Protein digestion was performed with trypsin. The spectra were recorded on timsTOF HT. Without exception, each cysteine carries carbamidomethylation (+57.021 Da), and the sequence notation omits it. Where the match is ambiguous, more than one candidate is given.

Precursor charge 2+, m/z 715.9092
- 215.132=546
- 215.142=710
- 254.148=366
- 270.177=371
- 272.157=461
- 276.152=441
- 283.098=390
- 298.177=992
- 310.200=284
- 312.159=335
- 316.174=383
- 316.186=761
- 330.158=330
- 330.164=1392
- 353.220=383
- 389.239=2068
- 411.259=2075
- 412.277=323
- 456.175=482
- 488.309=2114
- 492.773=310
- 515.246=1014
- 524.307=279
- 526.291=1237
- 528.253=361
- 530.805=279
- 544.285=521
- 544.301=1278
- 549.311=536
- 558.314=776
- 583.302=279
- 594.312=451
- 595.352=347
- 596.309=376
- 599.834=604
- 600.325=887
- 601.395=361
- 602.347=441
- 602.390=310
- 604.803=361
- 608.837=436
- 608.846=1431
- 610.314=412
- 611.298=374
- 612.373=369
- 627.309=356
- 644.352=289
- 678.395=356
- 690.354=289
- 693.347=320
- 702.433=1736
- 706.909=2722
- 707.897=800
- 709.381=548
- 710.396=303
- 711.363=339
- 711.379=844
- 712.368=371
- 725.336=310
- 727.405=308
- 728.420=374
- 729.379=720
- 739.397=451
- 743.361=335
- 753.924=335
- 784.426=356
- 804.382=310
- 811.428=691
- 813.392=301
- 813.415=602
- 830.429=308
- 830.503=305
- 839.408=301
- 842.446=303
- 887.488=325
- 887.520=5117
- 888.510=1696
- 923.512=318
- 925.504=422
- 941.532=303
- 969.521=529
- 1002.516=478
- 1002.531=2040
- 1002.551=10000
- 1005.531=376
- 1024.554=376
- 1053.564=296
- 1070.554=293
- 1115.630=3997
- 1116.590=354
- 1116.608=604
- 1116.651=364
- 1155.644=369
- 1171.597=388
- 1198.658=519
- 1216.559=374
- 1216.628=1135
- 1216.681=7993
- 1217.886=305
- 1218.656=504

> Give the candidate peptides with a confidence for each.
* TITIDGQTIVLEK, probability 99%

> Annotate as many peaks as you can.
1002.551 y9 | 1216.681 y11 | 887.520 y8 | 1115.630 y10 | 706.909 parent-18^2 | 488.309 y4 | 411.259 b4-18 | 389.239 y3 | 702.433 y6 | 608.846 y11^2 | 330.164 internal TID | 544.301 b5 | 526.291 b5-18 | 298.177 b3-18 | 600.325 y11-17^2 | 558.314 y10^2 | 316.186 b3 | 729.379 b7 | 215.142 b2 | 599.834 y11-18^2 | 549.311 y10-18^2 | 1198.658 y11-18 | 276.152 y2 | 925.504 b9-18 | 1024.554 b10-18 | 1155.644 b11 | 601.395 y5 | 711.363 b7-18 | 312.159 internal TID-18 | 492.773 y9-18^2 | 830.429 b8 | 830.503 y7 | 813.392 b8-17 | 583.302 b6-18

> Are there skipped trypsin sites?
There are none.

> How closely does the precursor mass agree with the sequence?
We calculate m/z 715.9087, so the error is +0.7 ppm.

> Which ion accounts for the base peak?
m/z 1002.551 = y9; the last 9 residues (DGQTIVLEK), charge 1+.